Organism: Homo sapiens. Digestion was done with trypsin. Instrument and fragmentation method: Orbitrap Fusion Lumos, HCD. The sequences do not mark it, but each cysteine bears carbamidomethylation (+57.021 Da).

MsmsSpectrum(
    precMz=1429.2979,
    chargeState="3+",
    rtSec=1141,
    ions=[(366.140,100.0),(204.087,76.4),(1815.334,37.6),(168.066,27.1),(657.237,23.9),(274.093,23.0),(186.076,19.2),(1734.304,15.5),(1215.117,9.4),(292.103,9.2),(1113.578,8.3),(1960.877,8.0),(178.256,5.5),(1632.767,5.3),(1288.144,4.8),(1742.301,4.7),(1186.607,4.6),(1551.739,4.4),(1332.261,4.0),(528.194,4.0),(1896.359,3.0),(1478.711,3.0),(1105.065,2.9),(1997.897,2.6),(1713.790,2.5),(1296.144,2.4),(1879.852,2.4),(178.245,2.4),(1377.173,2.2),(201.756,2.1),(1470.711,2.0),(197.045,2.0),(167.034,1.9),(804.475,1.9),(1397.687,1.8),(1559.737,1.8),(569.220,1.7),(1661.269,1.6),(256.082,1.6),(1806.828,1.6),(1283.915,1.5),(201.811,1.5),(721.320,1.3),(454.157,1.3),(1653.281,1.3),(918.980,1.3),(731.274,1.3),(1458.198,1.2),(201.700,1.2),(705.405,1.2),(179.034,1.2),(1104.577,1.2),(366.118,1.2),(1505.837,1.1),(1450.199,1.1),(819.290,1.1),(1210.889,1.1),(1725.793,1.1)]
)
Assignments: -
Peptide: no reliable match
Observed mass: 4284.872 Da